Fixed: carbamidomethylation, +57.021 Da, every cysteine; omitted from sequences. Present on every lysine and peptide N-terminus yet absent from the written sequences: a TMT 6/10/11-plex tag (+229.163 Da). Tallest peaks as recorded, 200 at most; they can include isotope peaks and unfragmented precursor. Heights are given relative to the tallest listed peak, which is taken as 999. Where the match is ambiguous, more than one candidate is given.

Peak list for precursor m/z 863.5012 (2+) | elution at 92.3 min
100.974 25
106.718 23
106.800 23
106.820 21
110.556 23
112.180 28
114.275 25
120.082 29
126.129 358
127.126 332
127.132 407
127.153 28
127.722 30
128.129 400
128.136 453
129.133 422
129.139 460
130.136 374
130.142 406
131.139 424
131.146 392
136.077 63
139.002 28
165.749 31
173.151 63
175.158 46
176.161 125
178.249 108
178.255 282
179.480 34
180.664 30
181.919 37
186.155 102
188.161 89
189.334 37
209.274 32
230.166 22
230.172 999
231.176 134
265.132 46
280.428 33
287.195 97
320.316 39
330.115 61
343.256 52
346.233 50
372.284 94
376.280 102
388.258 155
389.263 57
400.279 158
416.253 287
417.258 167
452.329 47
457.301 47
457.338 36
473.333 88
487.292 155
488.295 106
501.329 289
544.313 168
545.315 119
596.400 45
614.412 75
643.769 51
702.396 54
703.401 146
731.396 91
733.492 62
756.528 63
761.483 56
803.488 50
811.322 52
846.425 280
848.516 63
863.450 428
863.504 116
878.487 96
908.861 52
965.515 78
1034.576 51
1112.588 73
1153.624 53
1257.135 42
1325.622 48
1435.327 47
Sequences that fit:
- GLTIFSGETGTGK 99%
Modified residues: only the fixed ones | Formula: C71[13C]8H130N16[15N]2O24 | Theoretical neutral mass: 1724.9714 Da | Mass error: +9.5 ppm | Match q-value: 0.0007 | Protein's organism: Desulfitobacterium hafniense | Observed mass: 1724.988 Da | Stretches of unproven order: G7-E8, T9-G12
Peak annotations:
y1	376.280
y7	878.487
y8	965.515
y9	1112.588
b1	287.195
b2	400.279
b3	501.329
b4	614.412
b5	761.483
b6	848.516
b8	1034.576
b4-18	596.400
a2	372.284
a3	473.333
a5	733.492
prec^2	863.504
immonium F	120.082
intact tag	230.172
reporter ion	126.129
reporter ion	127.126
reporter ion	127.132
reporter ion	128.129
reporter ion	128.136
reporter ion	129.133
reporter ion	129.139
reporter ion	130.136
reporter ion	130.142
reporter ion	131.139
reporter ion	131.146
intact tag+i	231.176

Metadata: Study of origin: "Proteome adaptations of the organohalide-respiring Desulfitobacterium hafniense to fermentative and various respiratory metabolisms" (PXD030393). Species of origin: Desulfitobacterium hafniense DCB-2. Sample details: strain: DCB-2; material: cells; extract: OFF-Gel peptide fraction; fraction: 07. Peptides were generated by digestion with trypsin. Instrument used: Orbitrap Fusion Lumos. Fragmentation used: HCD.